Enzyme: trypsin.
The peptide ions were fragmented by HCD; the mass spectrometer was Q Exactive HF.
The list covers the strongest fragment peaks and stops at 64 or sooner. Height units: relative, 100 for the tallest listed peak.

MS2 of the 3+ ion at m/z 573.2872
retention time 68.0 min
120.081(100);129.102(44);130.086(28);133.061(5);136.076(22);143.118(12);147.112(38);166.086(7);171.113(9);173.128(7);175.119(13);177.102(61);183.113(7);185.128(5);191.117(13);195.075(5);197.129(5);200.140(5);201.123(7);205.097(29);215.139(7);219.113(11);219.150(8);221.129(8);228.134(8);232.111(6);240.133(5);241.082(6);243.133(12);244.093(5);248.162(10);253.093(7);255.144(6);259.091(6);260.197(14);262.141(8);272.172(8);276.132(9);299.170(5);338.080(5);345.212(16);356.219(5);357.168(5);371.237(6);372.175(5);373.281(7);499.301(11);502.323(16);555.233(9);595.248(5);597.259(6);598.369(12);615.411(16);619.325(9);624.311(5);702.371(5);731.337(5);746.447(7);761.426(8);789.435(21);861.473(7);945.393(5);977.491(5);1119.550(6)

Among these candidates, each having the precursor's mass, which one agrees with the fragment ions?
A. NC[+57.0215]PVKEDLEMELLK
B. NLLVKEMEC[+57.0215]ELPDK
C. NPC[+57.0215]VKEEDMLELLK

C, peptide NPC[+57.0215]VKEEDMLELLK.

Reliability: 99%
What each peak is: 129.10 y1-H2O, 130.09 y1-NH3, 147.11 y1, 195.08 b2-NH3, 260.20 y2, 373.28 y3, 502.32 y4, 615.41 y5, 746.45 y6, 861.47 y7, 1119.55 y9